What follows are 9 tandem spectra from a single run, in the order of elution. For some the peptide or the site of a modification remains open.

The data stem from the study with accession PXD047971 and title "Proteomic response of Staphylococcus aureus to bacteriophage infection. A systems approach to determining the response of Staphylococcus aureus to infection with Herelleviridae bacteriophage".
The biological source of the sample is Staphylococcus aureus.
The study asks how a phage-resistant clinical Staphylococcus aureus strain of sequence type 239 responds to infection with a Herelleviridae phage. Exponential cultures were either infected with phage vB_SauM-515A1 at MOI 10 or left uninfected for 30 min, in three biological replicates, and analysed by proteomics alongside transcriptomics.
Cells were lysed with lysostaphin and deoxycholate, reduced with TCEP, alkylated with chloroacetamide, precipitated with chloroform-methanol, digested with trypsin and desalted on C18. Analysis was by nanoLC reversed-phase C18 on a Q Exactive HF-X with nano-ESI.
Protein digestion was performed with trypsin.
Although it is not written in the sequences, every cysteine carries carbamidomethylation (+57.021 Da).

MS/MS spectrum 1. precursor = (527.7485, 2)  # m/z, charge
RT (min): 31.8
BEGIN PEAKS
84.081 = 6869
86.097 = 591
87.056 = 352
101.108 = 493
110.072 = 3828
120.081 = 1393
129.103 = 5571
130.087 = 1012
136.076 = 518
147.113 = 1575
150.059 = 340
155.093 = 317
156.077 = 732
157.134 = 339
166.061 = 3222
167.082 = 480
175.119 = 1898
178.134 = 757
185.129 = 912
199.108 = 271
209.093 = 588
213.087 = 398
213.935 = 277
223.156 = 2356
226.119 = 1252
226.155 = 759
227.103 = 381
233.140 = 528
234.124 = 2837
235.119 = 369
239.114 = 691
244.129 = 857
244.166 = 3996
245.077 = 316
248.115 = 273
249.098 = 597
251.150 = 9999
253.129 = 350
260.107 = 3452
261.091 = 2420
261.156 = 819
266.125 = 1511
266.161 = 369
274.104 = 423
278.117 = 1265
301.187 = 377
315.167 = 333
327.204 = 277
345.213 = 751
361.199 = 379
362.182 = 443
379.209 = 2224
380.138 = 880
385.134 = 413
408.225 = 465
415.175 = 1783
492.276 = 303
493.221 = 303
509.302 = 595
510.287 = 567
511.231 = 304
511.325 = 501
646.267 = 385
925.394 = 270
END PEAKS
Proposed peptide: KDESADFNK with an M+1 precursor
Match confidence: 85%
Alternative assignments: n/a
PTMs: none | Formula: C44H68N12O18 | Backbone bonds with an ion: 6 of 8 | Species: Staphylococcus aureus
Explained peaks: 147.113 y1 | 261.156 y2 | 408.225 y3 | 925.394 y8 | 244.129 b2 | 266.125 b5^2+ | 646.267 b6 | 129.103 y1-H2O | 130.087 y1-NH3 | 226.119 b2-H2O | 227.103 b2-NH3 | 101.108 a1 | 84.081 Imm-K-NH3 | 87.056 Imm-N | 120.081 Imm-F

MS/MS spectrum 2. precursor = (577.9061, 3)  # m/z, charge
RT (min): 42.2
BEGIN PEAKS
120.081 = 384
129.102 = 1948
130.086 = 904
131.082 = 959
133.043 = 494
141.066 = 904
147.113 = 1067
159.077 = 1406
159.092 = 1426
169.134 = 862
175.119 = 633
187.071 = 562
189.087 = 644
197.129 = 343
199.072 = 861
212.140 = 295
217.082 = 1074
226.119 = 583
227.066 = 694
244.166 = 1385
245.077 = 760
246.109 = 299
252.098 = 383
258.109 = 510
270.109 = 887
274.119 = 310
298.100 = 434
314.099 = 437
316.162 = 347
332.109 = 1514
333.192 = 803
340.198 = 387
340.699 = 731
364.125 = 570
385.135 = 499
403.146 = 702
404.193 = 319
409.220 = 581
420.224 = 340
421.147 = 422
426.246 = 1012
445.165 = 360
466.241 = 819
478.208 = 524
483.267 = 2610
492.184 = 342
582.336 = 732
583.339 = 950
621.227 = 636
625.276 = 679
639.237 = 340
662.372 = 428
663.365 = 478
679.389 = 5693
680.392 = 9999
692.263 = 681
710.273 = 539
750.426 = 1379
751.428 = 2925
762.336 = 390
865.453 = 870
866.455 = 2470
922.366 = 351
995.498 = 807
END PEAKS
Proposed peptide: EDHGAEAVCHFCGNK with an M+1 precursor
Match confidence: 99%
Alternative assignments: n/a
PTMs: only the fixed ones | Formula: C70H103N23O25S2 | Backbone bonds with an ion: 9 of 14 | Species: Staphylococcus aureus
Explained peaks: 147.113 y1 | 131.082 y2^2+ | 478.208 y4 | 625.276 y5 | 762.336 y6 | 922.366 y7 | 245.077 b2 | 639.237 b6 | 710.273 b7 | 129.102 y1-H2O | 130.086 y1-NH3 | 227.066 b2-H2O | 364.125 b3-H2O | 421.147 b4-H2O | 492.184 b5-H2O | 621.227 b6-H2O | 692.263 b7-H2O | 217.082 a2 | 120.081 Imm-F | 133.043 Imm-C(cam)

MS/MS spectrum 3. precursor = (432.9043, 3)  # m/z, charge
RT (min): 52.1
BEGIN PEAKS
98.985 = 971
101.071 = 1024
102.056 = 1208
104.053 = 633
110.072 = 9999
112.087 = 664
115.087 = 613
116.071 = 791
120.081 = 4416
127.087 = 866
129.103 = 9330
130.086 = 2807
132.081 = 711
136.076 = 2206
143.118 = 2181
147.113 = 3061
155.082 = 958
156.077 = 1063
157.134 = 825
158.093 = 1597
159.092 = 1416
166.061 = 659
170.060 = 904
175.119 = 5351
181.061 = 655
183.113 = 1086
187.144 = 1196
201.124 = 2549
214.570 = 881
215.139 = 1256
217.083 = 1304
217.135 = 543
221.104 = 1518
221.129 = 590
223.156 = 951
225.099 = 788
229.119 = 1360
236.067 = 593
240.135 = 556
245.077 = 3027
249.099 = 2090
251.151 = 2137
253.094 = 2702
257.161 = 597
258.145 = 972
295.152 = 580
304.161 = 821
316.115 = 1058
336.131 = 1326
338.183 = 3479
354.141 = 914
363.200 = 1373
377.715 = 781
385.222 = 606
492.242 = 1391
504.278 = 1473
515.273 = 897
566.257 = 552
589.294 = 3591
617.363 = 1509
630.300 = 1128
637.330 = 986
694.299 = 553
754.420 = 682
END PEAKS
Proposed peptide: LDEAIHLTQQK with an M+1 precursor
Match confidence: 99%
Alternative assignments: n/a
PTMs: none | Formula: C56H94N16O19 | Backbone bonds with an ion: 5 of 10
Explained peaks: 147.113 y1 | 504.278 y4 | 617.363 y5 | 754.420 y6 | 377.715 y6^2+ | 229.119 b2 | 129.103 y1-H2O | 130.086 y1-NH3 | 257.161 y2-H2O | 258.145 y2-NH3 | 385.222 y3-H2O | 201.124 a2 | 316.115 int DEA | 101.071 Imm-Q | 102.056 Imm-E | 110.072 Imm-H

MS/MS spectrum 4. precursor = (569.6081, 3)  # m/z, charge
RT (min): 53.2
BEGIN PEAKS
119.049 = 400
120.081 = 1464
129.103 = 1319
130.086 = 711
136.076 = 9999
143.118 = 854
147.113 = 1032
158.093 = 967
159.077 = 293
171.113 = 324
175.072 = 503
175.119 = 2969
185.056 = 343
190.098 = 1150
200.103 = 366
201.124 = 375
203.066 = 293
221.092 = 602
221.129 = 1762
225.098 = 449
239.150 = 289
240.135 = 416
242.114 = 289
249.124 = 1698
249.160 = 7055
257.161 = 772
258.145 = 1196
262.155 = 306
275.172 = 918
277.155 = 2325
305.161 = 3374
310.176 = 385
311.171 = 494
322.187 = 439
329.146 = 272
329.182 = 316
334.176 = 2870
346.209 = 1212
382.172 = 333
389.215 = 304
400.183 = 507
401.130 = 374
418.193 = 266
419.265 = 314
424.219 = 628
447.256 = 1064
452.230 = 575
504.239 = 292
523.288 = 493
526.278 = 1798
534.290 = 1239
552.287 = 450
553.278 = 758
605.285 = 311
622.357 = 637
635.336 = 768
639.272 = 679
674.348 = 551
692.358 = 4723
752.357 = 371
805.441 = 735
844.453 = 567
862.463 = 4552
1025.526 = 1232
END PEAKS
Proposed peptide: HSDIADLVNHTN[+0.9840]GQGK
Match confidence: 75%
Alternative assignments: HSDIADLVNHTN[+0.9840]GGQK 5%
Explained peaks, assuming the first: 147.113 y1 | 389.215 y4 | 504.239 y5 | 605.285 y6 | 225.098 b2 | 639.272 b6 | 752.357 b7 | 129.103 y1-H2O | 130.086 y1-NH3

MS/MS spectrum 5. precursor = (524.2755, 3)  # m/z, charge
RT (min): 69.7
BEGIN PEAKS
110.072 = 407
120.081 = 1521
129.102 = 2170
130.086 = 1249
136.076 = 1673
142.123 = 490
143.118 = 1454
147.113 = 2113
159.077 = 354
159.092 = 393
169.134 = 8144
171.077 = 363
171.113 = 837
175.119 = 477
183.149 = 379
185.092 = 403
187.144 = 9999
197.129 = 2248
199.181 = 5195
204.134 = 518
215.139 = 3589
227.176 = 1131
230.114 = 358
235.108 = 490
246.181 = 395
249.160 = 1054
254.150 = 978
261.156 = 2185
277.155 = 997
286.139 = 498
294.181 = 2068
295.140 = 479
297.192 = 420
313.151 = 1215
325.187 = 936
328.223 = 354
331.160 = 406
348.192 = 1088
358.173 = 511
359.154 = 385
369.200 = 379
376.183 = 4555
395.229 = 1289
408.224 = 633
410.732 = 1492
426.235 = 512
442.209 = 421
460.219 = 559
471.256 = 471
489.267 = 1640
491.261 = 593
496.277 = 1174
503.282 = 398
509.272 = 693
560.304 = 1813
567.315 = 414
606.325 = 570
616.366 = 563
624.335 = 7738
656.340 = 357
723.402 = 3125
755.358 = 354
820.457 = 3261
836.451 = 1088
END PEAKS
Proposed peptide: EAGVDRMFVVGFNK with an M+2 precursor
Match confidence: 55%
Alternative assignments: TGYSNSRLSGQTLGK with an M+2 precursor 10%
Explained peaks, assuming the first: 147.113 y1 | 261.156 y2 | 408.224 y3 | 129.102 y1-H2O | 130.086 y1-NH3 | 230.114 a3 | 120.081 Imm-F

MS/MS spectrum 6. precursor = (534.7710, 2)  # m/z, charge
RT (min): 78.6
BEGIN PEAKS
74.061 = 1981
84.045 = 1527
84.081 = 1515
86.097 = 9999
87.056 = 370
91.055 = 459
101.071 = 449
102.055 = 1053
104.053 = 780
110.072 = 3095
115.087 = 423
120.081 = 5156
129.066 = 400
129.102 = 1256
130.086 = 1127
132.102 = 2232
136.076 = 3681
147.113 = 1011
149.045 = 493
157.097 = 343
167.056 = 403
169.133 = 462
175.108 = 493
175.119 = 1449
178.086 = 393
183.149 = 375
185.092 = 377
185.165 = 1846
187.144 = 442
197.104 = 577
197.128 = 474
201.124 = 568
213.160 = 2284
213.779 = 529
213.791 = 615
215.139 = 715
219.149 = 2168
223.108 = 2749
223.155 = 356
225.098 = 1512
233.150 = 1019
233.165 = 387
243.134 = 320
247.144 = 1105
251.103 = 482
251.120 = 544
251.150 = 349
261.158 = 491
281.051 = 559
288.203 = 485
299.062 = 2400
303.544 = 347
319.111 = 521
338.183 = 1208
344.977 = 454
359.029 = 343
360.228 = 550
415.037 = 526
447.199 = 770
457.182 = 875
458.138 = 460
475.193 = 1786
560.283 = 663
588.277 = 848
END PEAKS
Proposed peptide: SYSHIFTTL
Match confidence: 65%
Alternative assignments: n/a
Explained peaks: 132.102 y1 | 233.150 y2 | 251.103 b2 | 475.193 b4 | 588.277 b5 | 215.139 y2-H2O | 457.182 b4-H2O | 223.108 a2 | 447.199 a4 | 560.283 a5 | 197.104 int SH-CO | 223.155 int HI-CO | 225.098 int SH | 233.165 int IF-CO | 251.150 int HI | 261.158 int IF | 338.183 int SHI | 74.061 Imm-T | 86.097 Imm-L/I | 110.072 Imm-H | 120.081 Imm-F | 136.076 Imm-Y

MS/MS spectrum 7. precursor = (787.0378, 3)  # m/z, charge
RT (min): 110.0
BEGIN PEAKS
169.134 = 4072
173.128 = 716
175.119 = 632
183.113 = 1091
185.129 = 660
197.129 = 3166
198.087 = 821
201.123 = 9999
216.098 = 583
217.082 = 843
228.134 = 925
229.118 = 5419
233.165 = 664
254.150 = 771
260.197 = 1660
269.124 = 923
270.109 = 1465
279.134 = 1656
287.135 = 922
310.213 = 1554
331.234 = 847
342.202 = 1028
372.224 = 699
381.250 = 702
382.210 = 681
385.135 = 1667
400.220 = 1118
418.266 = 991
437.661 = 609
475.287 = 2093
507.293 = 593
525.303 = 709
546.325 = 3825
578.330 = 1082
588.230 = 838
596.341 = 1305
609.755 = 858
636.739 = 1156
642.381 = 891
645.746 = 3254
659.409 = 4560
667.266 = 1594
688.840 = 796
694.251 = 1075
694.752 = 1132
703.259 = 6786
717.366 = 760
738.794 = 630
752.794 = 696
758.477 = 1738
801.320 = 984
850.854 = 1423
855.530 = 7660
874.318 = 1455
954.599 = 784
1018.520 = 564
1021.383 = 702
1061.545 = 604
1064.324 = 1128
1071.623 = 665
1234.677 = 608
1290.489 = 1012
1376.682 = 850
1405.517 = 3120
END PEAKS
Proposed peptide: DLLSEYDFPGDDVPVIAGSALK plus a calcium ion in place of two protons (+37.947 Da), site not determined
Match confidence: 90%
Alternative assignments: n/a
Species: Staphylococcus aureus
Explained peaks: 260.197 y2 | 331.234 y3 | 418.266 y4 | 475.287 y5 | 546.325 y6 | 659.409 y7 | 758.477 y8 | 855.530 y9 | 954.599 y10 | 229.118 b2 | 342.202 b3 | 874.318 b7 | 1021.383 b8 | 1290.489 b11 | 1405.517 b12 | 642.381 y7-NH3 | 201.123 a2 | 169.134 int VP-CO | 185.129 int IA | 197.129 int VP | 198.087 int AGS-H2O | 216.098 int AGS | 270.109 int PGD | 287.135 int AGSA | 310.213 int PVI | 381.250 int PVIA | 385.135 int PGDD | 525.303 int PVIAGS

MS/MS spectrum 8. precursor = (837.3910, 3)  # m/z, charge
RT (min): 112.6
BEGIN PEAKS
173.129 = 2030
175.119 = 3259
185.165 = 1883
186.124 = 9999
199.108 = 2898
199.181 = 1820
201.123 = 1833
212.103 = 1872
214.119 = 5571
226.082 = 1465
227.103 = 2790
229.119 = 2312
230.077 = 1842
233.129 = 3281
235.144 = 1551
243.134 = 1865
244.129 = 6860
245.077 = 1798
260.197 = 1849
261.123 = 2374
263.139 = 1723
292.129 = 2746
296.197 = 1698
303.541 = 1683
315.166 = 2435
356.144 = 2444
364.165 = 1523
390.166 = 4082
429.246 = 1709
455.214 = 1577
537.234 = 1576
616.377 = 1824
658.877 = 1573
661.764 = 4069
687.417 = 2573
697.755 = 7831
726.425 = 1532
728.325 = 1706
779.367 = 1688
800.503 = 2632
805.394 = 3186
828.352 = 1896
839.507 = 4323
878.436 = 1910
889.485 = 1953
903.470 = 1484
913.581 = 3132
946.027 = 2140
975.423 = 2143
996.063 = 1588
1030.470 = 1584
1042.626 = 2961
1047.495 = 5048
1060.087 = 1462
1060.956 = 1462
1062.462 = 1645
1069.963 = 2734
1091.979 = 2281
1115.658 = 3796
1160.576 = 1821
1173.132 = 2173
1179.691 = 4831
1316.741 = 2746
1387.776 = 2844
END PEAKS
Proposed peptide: TSPYEFYQFWINQSDEDVIK with an M+1 precursor
Match confidence: 60%
Alternative assignments: n/a
Explained peaks: 260.197 y2 | 805.394 y7 | 1047.495 y9 | 1160.576 y10 | 1030.470 y9-NH3

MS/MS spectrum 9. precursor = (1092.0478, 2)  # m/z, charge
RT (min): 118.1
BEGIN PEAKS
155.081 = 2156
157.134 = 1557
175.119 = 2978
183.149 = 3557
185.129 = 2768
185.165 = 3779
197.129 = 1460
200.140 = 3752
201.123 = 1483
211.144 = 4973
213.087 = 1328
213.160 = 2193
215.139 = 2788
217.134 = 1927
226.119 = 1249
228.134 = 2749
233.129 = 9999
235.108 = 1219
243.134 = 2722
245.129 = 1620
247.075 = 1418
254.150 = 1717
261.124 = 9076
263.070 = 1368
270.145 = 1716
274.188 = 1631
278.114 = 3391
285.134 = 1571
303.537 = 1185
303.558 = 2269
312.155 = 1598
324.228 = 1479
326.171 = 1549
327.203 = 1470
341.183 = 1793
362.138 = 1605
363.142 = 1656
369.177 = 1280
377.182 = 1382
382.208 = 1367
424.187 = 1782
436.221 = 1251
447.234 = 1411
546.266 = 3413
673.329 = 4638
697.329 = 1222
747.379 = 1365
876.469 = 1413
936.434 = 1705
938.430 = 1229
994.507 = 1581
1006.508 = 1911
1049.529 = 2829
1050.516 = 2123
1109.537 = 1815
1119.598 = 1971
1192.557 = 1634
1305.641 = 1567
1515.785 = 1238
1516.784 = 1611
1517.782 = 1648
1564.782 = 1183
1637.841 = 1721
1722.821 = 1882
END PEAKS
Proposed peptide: PYYPFPLIVDDAFVHFDK
Match confidence: 50%
Alternative assignments: n/a
Explained peaks: 546.266 y4 | 1192.557 y10 | 1305.641 y11 | 1515.785 y13 | 261.124 b2 | 424.187 b3 | 1637.841 b14 | 233.129 a2 | 324.228 int PLI | 1516.784 y13 isotope | 1517.782 y13 2nd isotope